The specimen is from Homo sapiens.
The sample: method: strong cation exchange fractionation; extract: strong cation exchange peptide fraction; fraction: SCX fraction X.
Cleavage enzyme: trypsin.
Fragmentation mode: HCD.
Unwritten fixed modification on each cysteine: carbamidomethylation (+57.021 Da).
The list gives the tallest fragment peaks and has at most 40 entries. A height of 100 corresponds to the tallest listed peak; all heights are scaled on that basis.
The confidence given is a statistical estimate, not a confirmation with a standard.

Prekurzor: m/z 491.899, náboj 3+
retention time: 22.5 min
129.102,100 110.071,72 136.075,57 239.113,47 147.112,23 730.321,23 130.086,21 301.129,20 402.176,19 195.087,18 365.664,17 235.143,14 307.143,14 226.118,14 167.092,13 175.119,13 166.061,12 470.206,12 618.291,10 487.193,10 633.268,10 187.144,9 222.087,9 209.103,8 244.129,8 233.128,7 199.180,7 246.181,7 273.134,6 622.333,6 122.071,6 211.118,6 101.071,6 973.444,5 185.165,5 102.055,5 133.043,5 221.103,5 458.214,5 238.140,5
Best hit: THYVDKPYYCK 0.99
Mods: only the fixed ones | Chemical formula: C68H96N16O19S | Calculated monoisotopic mass: 1472.6758 Da | Backbone bonds with an ion: 9 of 10 | Precursor neutral mass: 1472.675 Da | Order not shown by the fragments: D5-K6
Ions assigned: 110.071 (Imm-H), 129.102 (y1-H2O), 130.086 (y1-NH3), 133.043 (Imm-C(cam)), 136.075 (Imm-Y), 147.112 (y1), 211.118 (a2), 221.103 (b2-H2O), 239.113 (b2), 244.129 (internal DK), 273.134 (internal HY-CO), 301.129 (internal HY), 307.143 (y2), 365.664 (y5²⁺), 402.176 (b3), 458.214 (y10³⁺), 470.206 (y3), 618.291 (y9²⁺), 633.268 (y4), 730.321 (y5), 973.444 (y7)